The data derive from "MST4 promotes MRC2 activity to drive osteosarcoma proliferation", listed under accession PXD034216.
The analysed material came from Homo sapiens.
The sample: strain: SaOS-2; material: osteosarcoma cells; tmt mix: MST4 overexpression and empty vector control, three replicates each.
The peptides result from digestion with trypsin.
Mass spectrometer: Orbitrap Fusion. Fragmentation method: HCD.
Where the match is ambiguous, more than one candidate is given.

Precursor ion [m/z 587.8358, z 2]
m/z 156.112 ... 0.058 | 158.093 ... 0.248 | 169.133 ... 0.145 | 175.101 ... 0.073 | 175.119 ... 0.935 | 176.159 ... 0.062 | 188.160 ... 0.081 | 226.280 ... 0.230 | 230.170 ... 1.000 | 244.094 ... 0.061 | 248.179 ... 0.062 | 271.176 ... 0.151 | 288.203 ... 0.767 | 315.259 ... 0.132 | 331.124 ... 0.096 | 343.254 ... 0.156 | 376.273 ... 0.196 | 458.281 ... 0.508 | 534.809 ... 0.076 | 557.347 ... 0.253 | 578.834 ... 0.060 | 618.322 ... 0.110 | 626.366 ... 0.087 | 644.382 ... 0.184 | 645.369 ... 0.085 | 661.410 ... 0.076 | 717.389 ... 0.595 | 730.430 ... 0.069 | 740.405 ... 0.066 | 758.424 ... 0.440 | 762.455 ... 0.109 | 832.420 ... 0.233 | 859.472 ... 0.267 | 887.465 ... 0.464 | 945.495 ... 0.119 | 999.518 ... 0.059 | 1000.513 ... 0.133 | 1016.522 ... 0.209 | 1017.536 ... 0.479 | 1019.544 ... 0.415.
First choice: (+229.16)-LDVSNELR 0.99
Elemental formula: C47[13C]4H88N13[15N]O17 | Bond coverage: 7 of 7 | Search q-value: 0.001 | From protein: Retinoblastoma-like protein 1 (RBL1, P28749) | Protein positions: 810-817 | Measured neutral mass: 1173.657 Da
Assignments:
m/z 156.112 ... 0.058 "none" | 158.093 ... 0.248 "y1-NH3" | 169.133 ... 0.145 "none" | 175.101 ... 0.073 "none" | 175.119 ... 0.935 "y1" | 176.159 ... 0.062 "none" | 188.160 ... 0.081 "none" | 226.280 ... 0.230 "none" | 230.170 ... 1.000 "cleaved tag" | 244.094 ... 0.061 "internal-NE" | 248.179 ... 0.062 "none" | 271.176 ... 0.151 "y2-NH3" | 288.203 ... 0.767 "y2" | 315.259 ... 0.132 "a1" | 331.124 ... 0.096 "internal-SNE" | 343.254 ... 0.156 "b1" | 376.273 ... 0.196 "none" | 458.281 ... 0.508 "b2" | 534.809 ... 0.076 "none" | 557.347 ... 0.253 "b3" | 578.834 ... 0.060 "parent-H2O++" | 618.322 ... 0.110 "y5" | 626.366 ... 0.087 "b4-H2O" | 644.382 ... 0.184 "b4" | 645.369 ... 0.085 "none" | 661.410 ... 0.076 "none" | 717.389 ... 0.595 "y6" | 730.430 ... 0.069 "a5" | 740.405 ... 0.066 "none" | 758.424 ... 0.440 "b5" | 762.455 ... 0.109 "none" | 832.420 ... 0.233 "y7" | 859.472 ... 0.267 "a6" | 887.465 ... 0.464 "b6" | 945.495 ... 0.119 "none" | 999.518 ... 0.059 "none" | 1000.513 ... 0.133 "none" | 1016.522 ... 0.209 "none" | 1017.536 ... 0.479 "none" | 1019.544 ... 0.415 "none".